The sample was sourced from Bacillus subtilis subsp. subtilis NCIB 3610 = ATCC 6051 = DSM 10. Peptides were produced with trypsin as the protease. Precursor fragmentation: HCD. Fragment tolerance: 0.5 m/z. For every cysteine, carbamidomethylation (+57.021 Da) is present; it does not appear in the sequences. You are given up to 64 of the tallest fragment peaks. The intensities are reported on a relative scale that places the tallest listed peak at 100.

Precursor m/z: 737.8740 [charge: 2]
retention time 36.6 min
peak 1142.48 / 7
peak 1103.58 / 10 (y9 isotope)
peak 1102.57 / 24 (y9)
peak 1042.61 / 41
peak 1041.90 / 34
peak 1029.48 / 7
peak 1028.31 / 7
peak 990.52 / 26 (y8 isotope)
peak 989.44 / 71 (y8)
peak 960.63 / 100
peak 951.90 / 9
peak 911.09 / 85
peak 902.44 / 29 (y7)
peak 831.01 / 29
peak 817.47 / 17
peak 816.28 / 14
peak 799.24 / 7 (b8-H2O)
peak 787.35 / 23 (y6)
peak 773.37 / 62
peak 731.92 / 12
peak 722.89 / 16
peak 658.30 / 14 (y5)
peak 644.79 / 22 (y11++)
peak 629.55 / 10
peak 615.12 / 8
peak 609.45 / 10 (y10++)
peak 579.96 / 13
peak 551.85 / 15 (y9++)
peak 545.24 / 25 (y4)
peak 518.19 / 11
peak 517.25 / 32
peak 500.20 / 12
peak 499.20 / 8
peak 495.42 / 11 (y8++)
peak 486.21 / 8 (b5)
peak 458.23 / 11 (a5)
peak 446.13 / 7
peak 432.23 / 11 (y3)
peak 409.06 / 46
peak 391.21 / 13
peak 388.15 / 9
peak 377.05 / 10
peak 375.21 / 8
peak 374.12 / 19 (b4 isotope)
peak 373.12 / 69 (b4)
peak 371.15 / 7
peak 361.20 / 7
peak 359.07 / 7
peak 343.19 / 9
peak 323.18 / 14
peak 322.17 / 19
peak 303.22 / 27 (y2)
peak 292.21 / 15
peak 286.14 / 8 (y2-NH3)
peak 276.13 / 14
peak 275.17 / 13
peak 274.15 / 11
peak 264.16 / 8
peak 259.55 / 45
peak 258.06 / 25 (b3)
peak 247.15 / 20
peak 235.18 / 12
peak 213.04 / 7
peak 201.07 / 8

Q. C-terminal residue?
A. That is arginine (R).

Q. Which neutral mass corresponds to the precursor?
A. 1473.733 Da, which is the difference m/z − 1.00728 multiplied by 2.

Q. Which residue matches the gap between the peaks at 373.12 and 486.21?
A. The gap equals 113.09 and corresponds to leucine or isoleucine (L/I), which has a residue mass of 113.08.

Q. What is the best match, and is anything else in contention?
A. DAADISDELLEKR
Chance of being right: 99%

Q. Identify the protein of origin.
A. Carbamoyl phosphate synthase pyrimidine-specific large chain (pyrAB, P25994), residues 411 to 423.

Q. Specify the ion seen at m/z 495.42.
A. m/z 495.42: y8++, the last 8 residues (SDELLEKR), charge 2+.

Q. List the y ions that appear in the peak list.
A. y2, y3, y4, y5, y6, y7, y8, y9, y10 and y11.

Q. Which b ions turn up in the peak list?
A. b3, b4 and b5.